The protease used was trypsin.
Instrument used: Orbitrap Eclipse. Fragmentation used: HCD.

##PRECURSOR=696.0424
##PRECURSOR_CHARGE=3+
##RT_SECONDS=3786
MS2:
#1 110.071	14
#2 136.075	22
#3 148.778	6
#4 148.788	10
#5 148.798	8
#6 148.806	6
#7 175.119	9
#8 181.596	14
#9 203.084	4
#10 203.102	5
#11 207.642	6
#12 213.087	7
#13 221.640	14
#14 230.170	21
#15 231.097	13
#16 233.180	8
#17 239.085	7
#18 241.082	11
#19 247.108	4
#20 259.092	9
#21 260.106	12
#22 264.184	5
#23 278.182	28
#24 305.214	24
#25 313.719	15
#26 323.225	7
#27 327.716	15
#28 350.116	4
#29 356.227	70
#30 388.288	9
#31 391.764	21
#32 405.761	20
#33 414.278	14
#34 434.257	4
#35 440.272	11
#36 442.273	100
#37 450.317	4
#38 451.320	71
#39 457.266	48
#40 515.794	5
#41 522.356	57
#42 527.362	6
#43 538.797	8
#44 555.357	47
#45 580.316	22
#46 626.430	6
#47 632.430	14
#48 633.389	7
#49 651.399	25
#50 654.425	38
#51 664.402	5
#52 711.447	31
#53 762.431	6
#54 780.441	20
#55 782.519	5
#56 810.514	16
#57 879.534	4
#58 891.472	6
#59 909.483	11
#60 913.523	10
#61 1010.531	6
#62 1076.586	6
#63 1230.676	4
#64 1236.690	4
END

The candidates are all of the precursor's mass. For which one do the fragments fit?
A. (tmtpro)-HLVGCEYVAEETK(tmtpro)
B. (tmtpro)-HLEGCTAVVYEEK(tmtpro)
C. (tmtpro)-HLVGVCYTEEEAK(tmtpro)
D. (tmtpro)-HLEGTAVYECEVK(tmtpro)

C, namely (tmtpro)-HLVGVCYTEEEAK(tmtpro). b and y ions with a match: 9 for A, 5 for B, 20 for C and 7 for D.

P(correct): 0.99
Peak labels: 451.32 = y1, 522.36 = y2, 651.40 = y3, 780.44 = y4, 909.48 = y5, 1010.53 = y6, 442.27 = b1, 221.64 = b1^2+, 555.36 = b2, 278.18 = b2^2+, 654.43 = b3, 327.72 = b3^2+, 711.45 = b4, 356.23 = b4^2+, 810.51 = b5, 405.76 = b5^2+, 913.52 = b6, 457.27 = b6^2+, 1076.59 = b7, 538.80 = b7^2+, 633.39 = y3-H2O, 762.43 = y4-H2O, 891.47 = y5-H2O, 580.32 = b8-H2O^2+, 414.28 = a1, 527.36 = a2, 626.43 = a3, 782.52 = a5, 203.08 = internal VC, 203.10 = internal TE-CO, 213.09 = internal TE-H2O, 231.10 = internal TE, 241.08 = internal EE-H2O, 259.09 = internal EE, 260.11 = internal GVC, 110.07 = H immonium, 136.08 = Y immonium, 305.21 = whole tag